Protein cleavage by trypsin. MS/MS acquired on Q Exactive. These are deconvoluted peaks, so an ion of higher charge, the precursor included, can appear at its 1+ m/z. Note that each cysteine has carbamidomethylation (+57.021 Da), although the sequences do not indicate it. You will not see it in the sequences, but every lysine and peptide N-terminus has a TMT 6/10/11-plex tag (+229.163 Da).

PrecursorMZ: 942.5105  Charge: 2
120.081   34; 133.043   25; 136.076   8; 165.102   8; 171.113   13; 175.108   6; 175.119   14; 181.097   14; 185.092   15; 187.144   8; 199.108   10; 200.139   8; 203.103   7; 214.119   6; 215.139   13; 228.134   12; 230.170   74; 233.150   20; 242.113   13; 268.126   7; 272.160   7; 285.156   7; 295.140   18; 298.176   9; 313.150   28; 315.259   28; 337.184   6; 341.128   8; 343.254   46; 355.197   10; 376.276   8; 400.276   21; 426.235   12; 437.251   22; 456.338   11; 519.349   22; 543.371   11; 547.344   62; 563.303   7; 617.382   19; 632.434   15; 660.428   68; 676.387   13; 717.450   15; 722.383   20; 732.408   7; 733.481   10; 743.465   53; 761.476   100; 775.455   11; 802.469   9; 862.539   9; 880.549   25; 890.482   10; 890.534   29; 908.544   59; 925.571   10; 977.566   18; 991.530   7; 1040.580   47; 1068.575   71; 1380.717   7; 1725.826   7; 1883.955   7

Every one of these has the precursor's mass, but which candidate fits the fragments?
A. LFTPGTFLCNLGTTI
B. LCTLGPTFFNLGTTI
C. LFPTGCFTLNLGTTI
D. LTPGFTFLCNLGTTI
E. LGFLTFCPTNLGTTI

E
Counting the matched b and y ions gives 3 for A, 3 for B, 3 for C, 3 for D and 9 for E.

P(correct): 0.99
What each peak is: 233.150 y2, 343.254 b1, 400.276 b2, 547.344 b3, 660.428 b4, 761.476 b5, 908.544 b6, 1068.575 b7, 1380.717 b10, 215.139 y2-H2O, 743.465 b5-H2O, 890.534 b6-H2O, 315.259 a1, 519.349 a3, 632.434 a4, 733.481 a5, 880.549 a6, 1040.580 a7, 171.113 LG internal, 175.108 TT-CO internal, 181.097 PT-H2O internal, 185.092 TT-H2O internal, 199.108 PT internal, 200.139 NL-CO internal, 203.103 TT internal, 228.134 NL internal, 272.160 LGT internal, 285.156 NLG internal, 295.140 PTN-H2O internal, 313.150 PTN internal, 426.235 PTNL internal, 120.081 imm(F), 133.043 imm(C(cam)), 230.170 intact tag